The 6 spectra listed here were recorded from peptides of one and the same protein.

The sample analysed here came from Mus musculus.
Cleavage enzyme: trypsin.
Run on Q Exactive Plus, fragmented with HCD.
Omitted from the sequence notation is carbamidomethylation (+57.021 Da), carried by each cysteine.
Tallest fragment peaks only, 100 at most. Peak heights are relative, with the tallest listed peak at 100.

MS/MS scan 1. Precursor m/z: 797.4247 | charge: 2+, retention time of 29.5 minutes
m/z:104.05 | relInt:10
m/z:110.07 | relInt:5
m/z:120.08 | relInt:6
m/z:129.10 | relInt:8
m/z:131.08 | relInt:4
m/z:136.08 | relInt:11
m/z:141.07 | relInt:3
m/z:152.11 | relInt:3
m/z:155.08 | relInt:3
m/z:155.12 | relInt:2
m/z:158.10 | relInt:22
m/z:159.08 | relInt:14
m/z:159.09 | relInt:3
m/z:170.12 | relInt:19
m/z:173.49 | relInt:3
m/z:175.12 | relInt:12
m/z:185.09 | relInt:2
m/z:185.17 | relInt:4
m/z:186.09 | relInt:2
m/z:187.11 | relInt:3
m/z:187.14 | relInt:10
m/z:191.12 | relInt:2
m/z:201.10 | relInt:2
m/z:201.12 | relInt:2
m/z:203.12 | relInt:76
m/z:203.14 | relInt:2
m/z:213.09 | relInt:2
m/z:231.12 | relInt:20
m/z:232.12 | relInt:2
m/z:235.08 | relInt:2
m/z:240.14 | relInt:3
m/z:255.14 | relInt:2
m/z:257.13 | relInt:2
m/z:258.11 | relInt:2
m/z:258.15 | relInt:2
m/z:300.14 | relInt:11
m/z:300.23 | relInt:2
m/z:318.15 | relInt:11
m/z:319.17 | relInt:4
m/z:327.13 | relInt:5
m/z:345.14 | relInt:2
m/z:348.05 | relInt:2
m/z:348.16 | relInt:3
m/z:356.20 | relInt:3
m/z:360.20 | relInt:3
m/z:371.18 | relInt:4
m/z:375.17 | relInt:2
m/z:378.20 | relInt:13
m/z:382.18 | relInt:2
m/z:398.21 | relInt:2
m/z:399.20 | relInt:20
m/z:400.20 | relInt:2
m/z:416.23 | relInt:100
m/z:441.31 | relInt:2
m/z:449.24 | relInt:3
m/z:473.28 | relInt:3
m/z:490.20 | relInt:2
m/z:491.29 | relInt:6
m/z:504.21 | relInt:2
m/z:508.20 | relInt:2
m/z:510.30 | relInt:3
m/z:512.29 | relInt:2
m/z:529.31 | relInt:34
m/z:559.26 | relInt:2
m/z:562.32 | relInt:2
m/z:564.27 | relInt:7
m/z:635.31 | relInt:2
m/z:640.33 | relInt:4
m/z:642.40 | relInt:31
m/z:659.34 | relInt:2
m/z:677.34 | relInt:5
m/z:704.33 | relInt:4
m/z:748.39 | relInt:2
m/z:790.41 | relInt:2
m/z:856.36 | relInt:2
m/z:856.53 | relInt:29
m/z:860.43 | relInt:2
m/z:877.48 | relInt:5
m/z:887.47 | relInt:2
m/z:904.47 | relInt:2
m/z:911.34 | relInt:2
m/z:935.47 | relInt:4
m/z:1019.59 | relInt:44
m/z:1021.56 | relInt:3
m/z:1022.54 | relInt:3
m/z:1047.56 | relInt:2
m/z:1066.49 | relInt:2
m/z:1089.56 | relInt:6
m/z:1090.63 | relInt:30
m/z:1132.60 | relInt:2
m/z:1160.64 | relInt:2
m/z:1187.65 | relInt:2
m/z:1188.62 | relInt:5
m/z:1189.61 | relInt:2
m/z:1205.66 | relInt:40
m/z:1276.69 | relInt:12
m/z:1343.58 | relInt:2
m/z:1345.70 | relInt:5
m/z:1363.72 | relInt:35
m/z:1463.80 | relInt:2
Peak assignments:
104.05 → imm M
131.08 → SA-CO internal
136.08 → imm Y
141.07 → SA-H2O internal
155.08 → PG internal
159.08 → SA internal
175.12 → y1
187.11 → VS internal
203.12 → a2
231.12 → b2
240.14 → VSA-H2O internal
258.11 → ADA internal
258.15 → VSA internal
300.14 → b3-H2O
318.15 → b3
319.17 → y3
345.14 → SADA internal
371.18 → b4-H2O
378.20 → YK[hydroxyisobutyryl] internal
398.21 → y4-H2O
399.20 → y4-NH3
416.23 → y4
441.31 → K[hydroxyisobutyryl]II internal
449.24 → AYK[hydroxyisobutyryl] internal
491.29 → YK[hydroxyisobutyryl]I internal
504.21 → b5
510.30 → y8²⁺
512.29 → y5-NH3
529.31 → y5
562.32 → AYK[hydroxyisobutyryl]I internal
564.27 → DAYK[hydroxyisobutyryl] internal
642.40 → y6
856.53 → y7
1019.59 → y8
1090.63 → y9
1187.65 → y10-H2O
1188.62 → y10-NH3
1205.66 → y10
1276.69 → y11
1363.72 → y12
Best candidate: MVSADAYK[hydroxyisobutyryl]IIPGSR
P(correct): 90%

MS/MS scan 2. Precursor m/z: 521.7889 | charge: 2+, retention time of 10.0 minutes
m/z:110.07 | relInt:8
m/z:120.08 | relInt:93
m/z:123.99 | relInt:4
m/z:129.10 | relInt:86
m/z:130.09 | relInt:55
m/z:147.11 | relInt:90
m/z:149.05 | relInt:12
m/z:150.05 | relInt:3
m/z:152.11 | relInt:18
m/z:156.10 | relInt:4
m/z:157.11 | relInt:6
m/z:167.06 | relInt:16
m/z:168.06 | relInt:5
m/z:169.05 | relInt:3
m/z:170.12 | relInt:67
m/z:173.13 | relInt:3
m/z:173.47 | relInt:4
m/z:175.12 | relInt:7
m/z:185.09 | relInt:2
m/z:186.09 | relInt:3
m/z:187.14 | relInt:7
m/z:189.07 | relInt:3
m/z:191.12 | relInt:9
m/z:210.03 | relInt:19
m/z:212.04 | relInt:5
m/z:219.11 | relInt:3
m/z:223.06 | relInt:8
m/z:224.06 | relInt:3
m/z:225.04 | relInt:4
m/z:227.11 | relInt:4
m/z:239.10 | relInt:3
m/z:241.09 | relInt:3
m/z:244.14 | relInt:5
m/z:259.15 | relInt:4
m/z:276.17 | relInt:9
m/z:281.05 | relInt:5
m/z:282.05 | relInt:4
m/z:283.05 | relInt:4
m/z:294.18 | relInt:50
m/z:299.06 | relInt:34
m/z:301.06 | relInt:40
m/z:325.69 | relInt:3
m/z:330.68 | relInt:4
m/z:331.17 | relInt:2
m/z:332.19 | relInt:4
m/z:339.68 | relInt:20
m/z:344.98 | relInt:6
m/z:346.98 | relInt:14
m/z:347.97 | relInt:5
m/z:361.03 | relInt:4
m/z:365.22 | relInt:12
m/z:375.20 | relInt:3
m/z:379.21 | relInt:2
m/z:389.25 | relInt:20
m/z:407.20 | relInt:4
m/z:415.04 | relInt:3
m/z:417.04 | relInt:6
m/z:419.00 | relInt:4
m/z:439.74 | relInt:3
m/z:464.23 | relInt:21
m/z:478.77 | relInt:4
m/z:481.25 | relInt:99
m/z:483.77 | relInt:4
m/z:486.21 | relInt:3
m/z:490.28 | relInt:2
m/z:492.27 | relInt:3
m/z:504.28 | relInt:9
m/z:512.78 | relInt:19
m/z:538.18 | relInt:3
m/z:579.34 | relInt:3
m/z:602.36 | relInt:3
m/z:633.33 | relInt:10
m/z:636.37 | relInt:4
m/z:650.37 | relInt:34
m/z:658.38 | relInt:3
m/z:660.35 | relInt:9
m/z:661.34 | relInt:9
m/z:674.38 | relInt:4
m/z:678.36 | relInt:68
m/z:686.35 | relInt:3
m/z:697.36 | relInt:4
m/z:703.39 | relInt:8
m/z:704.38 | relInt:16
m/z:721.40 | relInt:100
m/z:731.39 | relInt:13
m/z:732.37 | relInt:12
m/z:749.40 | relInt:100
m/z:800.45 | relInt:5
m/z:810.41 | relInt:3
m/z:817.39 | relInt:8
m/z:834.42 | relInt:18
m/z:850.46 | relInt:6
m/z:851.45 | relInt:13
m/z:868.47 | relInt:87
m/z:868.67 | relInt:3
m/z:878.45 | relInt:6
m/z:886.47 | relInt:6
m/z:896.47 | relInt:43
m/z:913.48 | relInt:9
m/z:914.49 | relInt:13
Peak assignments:
120.08 → imm F
129.10 → y1-H2O
130.09 → y1-NH3
147.11 → y1
191.12 → AF-CO internal
219.11 → AF internal
227.11 → b2-NH3
244.14 → b2
276.17 → y2-H2O
294.18 → y2
330.68 → b5-H2O²⁺
331.17 → b5-NH3²⁺
339.68 → b5²⁺
365.22 → y3
375.20 → b6²⁺
379.21 → a3
407.20 → b3
464.23 → b4
512.78 → parent-H2O²⁺
579.34 → y4
636.37 → y5
650.37 → a5
660.35 → b5-H2O
661.34 → b5-NH3
678.36 → b5
721.40 → a6
731.39 → b6-H2O
732.37 → b6-NH3
749.40 → b6
868.47 → y7-H2O
878.45 → b7-H2O
886.47 → y7
896.47 → b7
Best candidate: RSYGK[hydroxyisobutyryl]AFK
P(correct): 90%

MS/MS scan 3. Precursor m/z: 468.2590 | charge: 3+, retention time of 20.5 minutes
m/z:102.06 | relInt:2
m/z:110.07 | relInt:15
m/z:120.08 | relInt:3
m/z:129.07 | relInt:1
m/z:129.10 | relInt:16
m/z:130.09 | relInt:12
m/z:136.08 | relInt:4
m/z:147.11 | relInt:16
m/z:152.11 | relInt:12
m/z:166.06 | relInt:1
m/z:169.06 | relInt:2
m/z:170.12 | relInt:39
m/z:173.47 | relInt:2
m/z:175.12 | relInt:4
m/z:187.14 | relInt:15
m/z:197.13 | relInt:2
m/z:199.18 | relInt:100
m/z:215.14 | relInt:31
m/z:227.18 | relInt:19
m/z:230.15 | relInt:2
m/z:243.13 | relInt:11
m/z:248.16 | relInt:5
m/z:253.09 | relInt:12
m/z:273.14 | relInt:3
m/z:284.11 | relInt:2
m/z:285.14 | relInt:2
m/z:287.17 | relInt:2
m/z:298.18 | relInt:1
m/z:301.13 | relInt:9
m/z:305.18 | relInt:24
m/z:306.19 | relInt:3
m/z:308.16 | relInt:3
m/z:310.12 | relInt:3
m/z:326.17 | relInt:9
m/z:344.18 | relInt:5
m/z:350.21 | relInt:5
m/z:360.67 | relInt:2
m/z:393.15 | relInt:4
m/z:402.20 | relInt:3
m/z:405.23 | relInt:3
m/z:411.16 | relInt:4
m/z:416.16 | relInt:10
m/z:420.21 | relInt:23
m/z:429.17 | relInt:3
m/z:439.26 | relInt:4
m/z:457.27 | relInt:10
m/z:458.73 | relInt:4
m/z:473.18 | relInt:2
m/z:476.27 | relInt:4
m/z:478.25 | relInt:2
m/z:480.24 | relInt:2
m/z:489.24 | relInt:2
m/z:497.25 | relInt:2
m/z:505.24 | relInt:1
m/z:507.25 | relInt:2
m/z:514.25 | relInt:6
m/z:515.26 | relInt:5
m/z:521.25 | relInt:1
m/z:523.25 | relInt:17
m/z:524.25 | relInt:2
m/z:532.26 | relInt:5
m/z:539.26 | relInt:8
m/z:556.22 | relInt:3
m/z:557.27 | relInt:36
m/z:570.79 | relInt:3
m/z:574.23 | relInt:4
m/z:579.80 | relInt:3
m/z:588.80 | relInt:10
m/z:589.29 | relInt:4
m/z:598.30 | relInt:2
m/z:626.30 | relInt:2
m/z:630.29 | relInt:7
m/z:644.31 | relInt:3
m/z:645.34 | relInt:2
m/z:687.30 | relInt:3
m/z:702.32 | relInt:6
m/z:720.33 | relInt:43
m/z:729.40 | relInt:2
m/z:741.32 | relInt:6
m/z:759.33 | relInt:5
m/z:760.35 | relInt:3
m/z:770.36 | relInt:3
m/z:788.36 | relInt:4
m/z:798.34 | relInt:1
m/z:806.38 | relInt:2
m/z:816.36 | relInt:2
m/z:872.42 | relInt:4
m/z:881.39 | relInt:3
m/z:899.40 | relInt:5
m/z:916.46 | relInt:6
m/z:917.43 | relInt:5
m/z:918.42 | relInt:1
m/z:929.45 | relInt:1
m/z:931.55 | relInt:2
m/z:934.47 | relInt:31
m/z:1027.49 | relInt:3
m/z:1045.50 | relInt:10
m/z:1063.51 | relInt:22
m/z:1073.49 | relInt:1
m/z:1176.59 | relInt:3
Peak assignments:
102.06 → imm E
110.07 → imm H
129.10 → y1-H2O
130.09 → y1-NH3
136.08 → imm Y
147.11 → y1
199.18 → a2
215.14 → LE-CO internal
227.18 → b2
230.15 → y2-H2O
243.13 → LE internal
248.16 → y2
253.09 → HD internal
273.14 → YH-CO internal
287.17 → y3-H2O
301.13 → YH internal
305.18 → y3
310.12 → HDG internal
326.17 → EK[hydroxyisobutyryl]-H2O internal
344.18 → EK[hydroxyisobutyryl] internal
360.67 → y6²⁺
402.20 → y4-H2O
411.16 → HDGT internal
416.16 → YHD internal
420.21 → y4
439.26 → LEK[hydroxyisobutyryl]-H2O internal
457.27 → LEK[hydroxyisobutyryl] internal
458.73 → y7-H2O²⁺
473.18 → YHDG internal
489.24 → EK[hydroxyisobutyryl]Y-H2O internal
507.25 → EK[hydroxyisobutyryl]Y internal
515.26 → K[hydroxyisobutyryl]YH internal
523.25 → y8-H2O²⁺
532.26 → y8²⁺
539.26 → y5-H2O
557.27 → y5
579.80 → y9-H2O²⁺
588.80 → y9²⁺
630.29 → K[hydroxyisobutyryl]YHD internal
644.31 → EK[hydroxyisobutyryl]YH internal
702.32 → y6-H2O
720.33 → y6
916.46 → y7-H2O
917.43 → y7-NH3
934.47 → y7
1045.50 → y8-H2O
1063.51 → y8
1176.59 → y9
Best candidate: LILEK[hydroxyisobutyryl]YHDGTK
P(correct): 90%

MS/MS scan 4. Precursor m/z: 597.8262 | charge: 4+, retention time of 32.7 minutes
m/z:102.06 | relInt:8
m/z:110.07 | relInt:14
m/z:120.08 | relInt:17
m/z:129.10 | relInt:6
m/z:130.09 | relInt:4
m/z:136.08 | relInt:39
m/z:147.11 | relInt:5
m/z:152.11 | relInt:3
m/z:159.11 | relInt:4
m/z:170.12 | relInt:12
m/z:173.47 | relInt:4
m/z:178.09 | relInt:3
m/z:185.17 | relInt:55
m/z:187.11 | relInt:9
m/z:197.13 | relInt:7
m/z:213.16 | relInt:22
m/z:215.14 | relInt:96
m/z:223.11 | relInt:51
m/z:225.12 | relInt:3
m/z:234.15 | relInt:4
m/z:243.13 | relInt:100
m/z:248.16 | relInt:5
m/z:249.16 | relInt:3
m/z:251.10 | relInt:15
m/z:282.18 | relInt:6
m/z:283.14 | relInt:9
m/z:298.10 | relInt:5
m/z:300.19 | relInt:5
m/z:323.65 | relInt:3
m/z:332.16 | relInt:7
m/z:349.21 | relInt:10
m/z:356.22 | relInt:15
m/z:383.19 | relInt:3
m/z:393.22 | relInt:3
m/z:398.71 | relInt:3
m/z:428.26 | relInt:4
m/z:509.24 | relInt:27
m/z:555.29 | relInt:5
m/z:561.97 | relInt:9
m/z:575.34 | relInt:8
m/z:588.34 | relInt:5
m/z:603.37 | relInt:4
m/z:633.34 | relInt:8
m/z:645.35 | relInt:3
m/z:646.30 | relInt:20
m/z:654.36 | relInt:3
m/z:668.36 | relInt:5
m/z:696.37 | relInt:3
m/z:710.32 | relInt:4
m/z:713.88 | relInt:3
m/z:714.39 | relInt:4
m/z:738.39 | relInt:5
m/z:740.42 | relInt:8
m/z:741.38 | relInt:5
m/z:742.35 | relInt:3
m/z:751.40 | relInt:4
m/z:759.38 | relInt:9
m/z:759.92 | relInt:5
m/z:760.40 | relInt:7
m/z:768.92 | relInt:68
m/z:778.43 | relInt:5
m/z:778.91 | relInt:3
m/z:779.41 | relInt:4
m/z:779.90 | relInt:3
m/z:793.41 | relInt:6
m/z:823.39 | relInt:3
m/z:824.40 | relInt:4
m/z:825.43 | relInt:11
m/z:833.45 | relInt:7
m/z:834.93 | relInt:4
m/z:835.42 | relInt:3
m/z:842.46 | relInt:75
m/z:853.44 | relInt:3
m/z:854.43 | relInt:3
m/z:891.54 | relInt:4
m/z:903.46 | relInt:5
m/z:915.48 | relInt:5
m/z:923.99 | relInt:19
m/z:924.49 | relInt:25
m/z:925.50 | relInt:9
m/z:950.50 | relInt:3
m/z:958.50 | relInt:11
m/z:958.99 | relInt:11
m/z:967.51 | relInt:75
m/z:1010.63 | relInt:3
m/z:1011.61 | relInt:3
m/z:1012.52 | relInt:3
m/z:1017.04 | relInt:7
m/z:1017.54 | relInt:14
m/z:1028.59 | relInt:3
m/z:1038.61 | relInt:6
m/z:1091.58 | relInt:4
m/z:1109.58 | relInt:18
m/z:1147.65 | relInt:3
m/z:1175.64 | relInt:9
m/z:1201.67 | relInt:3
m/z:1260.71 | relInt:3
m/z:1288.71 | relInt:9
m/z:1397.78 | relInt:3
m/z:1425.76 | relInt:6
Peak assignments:
102.06 → imm E
110.07 → imm H
120.08 → imm F
129.10 → y1-H2O
130.09 → y1-NH3
136.08 → imm Y
147.11 → y1
159.11 → VS-CO internal
185.17 → LV-CO internal
187.11 → VS internal
213.16 → LV internal
215.14 → a2
223.11 → SY-CO internal
225.12 → b2-H2O
243.13 → b2
248.16 → y2
251.10 → SY internal
282.18 → LVS-H2O internal
298.10 → HC internal
300.19 → LVS internal
323.65 → y5²⁺
349.21 → y3
356.22 → b3
428.26 → GK[hydroxyisobutyryl]R internal
509.24 → y4
555.29 → y10²⁺
561.97 → y14³⁺
633.34 → y11²⁺
646.30 → y5
740.42 → y12²⁺
741.38 → y6-H2O
742.35 → y6-NH3
759.38 → y6
759.92 → y13-H2O²⁺
760.40 → y13-NH3²⁺
768.92 → y13²⁺
833.45 → y14-H2O²⁺
842.46 → y14²⁺
915.48 → y8
923.99 → y15²⁺
924.49 → y15²⁺ M+1
958.50 → y16-H2O²⁺
958.99 → y16-NH3²⁺
967.51 → y16²⁺
1012.52 → y9
1017.04 → y17²⁺
1017.54 → y17²⁺ M+1
1091.58 → y10-H2O
1109.58 → y10
Best candidate: LELVSYFGK[hydroxyisobutyryl]RPPGVLHCTTK
P(correct): 90%

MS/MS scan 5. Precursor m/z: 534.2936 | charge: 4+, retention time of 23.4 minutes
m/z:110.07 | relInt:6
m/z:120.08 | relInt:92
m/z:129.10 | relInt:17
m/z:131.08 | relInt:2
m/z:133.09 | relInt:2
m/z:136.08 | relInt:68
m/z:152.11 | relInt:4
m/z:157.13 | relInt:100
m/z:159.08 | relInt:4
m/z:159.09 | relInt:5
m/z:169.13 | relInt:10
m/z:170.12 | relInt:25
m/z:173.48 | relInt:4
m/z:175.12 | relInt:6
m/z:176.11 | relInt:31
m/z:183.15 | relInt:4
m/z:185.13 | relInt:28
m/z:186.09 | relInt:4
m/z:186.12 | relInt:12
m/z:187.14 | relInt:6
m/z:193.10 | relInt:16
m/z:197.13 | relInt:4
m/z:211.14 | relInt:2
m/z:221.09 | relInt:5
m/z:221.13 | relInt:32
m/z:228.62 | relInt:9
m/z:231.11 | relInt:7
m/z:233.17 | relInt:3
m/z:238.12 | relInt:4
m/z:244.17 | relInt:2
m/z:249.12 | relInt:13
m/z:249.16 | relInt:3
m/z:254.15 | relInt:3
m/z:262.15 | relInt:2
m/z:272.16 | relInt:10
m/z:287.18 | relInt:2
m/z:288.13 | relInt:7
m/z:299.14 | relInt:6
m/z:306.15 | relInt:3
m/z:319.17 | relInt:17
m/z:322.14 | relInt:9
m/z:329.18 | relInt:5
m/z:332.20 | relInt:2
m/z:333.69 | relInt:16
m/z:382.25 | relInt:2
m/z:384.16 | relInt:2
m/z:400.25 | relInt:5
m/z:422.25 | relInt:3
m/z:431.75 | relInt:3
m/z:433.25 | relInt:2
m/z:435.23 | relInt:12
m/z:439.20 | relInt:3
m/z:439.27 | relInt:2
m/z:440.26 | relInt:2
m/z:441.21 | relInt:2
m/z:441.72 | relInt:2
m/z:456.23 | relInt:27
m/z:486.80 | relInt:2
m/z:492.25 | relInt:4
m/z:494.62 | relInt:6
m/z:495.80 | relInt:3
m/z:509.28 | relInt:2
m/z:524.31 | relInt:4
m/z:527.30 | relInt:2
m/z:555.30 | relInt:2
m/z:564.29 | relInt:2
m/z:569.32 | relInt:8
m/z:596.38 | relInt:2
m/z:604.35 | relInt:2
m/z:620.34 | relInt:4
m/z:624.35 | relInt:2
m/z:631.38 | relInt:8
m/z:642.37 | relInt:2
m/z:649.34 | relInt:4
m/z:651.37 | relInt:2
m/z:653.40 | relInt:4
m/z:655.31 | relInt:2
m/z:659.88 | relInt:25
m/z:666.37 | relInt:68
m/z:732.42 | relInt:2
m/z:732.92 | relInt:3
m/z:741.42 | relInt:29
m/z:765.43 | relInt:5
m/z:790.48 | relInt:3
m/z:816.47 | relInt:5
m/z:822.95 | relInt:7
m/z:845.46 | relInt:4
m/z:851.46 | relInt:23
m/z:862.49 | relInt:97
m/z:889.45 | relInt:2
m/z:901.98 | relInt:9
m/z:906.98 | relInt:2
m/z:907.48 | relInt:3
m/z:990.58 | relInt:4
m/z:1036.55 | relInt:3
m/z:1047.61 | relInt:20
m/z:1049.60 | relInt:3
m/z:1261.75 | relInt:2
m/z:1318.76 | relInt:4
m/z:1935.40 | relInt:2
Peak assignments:
110.07 → imm H
120.08 → imm F
131.08 → TG-CO internal
136.08 → imm Y
157.13 → a2
159.08 → TG internal
169.13 → PV-CO internal
175.12 → y1
183.15 → PI-CO internal
185.13 → b2
186.12 → GK internal
193.10 → GY-CO internal
197.13 → PV internal
211.14 → PI internal
221.09 → GY internal
221.13 → FT-CO internal
228.62 → y4²⁺
231.11 → FT-H2O internal
244.17 → GK[hydroxyisobutyryl]-CO internal
249.12 → FT internal
262.15 → y2
272.16 → GK[hydroxyisobutyryl] internal
288.13 → FTG-H2O internal
306.15 → FTG internal
319.17 → y3
322.14 → TGY internal
329.18 → GK[hydroxyisobutyryl]G internal
332.20 → b3
333.69 → y6²⁺
382.25 → GKPV internal
384.16 → GYY internal
400.25 → K[hydroxyisobutyryl]GK internal
431.75 → y8²⁺
433.25 → b4
435.23 → YGK[hydroxyisobutyryl] internal
439.20 → y4-NH3
440.26 → y12³⁺
456.23 → y4
486.80 → y9-H2O²⁺
494.62 → y13³⁺
495.80 → y9²⁺
524.31 → y10²⁺
569.32 → y5
631.38 → y11²⁺
649.34 → y6-NH3
651.37 → y12-NH3²⁺
659.88 → y12²⁺
666.37 → y6
732.42 → y13-H2O²⁺
732.92 → y13-H2O²⁺ M+1
741.42 → y13²⁺
765.43 → y7
822.95 → y14²⁺
845.46 → y8-NH3
851.46 → y15²⁺
862.49 → y8
901.98 → y16²⁺
990.58 → y9
1047.61 → y10
1261.75 → y11
1318.76 → y12
Best candidate: AIFTGYYGK[hydroxyisobutyryl]GKPVPIHGSR
P(correct): 90%

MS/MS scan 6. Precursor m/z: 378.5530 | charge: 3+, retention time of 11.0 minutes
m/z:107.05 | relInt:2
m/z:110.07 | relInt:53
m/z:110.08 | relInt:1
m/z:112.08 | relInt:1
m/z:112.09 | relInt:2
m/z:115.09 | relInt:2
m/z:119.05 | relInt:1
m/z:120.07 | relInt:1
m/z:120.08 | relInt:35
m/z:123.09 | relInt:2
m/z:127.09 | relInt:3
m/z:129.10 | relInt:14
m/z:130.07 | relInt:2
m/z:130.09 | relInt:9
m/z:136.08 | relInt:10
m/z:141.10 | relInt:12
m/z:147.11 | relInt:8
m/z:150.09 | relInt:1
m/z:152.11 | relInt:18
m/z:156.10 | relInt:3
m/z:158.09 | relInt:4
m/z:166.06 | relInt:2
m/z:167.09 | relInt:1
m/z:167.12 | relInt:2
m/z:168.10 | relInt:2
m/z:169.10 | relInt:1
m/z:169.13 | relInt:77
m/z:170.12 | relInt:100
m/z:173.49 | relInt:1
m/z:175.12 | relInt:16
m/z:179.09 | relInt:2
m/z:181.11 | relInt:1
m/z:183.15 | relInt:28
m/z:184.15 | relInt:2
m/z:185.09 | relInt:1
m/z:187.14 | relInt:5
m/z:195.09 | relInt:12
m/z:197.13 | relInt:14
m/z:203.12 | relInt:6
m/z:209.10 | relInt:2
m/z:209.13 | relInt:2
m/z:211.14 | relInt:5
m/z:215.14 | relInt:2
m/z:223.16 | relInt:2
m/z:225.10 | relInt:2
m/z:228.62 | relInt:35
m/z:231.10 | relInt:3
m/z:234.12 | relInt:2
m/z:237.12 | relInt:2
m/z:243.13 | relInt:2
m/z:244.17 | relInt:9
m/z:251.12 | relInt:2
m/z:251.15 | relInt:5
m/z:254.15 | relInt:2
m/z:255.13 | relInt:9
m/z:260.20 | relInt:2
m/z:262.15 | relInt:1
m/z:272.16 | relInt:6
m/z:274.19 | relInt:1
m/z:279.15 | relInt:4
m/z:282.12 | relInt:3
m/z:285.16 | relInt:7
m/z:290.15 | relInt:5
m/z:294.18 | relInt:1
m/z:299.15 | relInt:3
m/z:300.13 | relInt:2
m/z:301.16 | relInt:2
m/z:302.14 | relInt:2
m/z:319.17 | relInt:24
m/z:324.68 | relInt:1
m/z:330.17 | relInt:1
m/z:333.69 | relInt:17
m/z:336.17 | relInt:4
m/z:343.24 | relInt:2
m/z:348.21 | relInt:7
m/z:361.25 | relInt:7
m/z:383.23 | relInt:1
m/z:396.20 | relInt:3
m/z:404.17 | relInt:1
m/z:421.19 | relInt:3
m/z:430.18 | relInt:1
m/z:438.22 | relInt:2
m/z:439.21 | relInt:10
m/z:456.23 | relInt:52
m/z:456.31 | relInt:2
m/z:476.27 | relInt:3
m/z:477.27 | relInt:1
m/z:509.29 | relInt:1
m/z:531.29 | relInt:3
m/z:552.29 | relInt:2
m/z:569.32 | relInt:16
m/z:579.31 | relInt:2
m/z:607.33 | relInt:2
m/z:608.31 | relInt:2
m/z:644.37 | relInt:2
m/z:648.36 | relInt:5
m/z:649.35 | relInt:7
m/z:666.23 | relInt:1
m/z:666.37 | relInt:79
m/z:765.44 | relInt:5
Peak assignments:
110.07 → imm H
112.09 → imm R-NH3
158.09 → y1-NH3
167.09 → HG-CO internal
169.13 → PV-CO internal
175.12 → y1
183.15 → PI-CO internal
195.09 → HG internal
197.13 → PV internal
211.14 → PI internal
223.16 → IH-CO internal
228.62 → y4²⁺
244.17 → a2
251.15 → IH internal
254.15 → b2-H2O
255.13 → b2-NH3
262.15 → y2
272.16 → b2
282.12 → HGS internal
285.16 → y5²⁺
294.18 → PVP internal
301.16 → y3-H2O
302.14 → y3-NH3
319.17 → y3
324.68 → y6-H2O²⁺
333.69 → y6²⁺
348.21 → PIH internal
383.23 → y7²⁺
438.22 → y4-H2O
439.21 → y4-NH3
456.23 → y4
552.29 → y5-NH3
569.32 → y5
648.36 → y6-H2O
649.35 → y6-NH3
666.37 → y6
765.44 → y7
Best candidate: GK[hydroxyisobutyryl]PVPIHGSR
P(correct): 90%

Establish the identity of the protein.
2',3'-cyclic-nucleotide 3'-phosphodiesterase (Cnp, P16330).

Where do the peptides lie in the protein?
LILEKYHDGTK (69-79), MVSADAYKIIPGSR (80-93), LELVSYFGKRPPGVLHCTTK (235-254), RSYGKAFK (275-282), AIFTGYYGKGKPVPIHGSR (391-409), GKPVPIHGSR (400-409).

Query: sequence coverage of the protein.
Sequence coverage: 72/420 residues, 17%.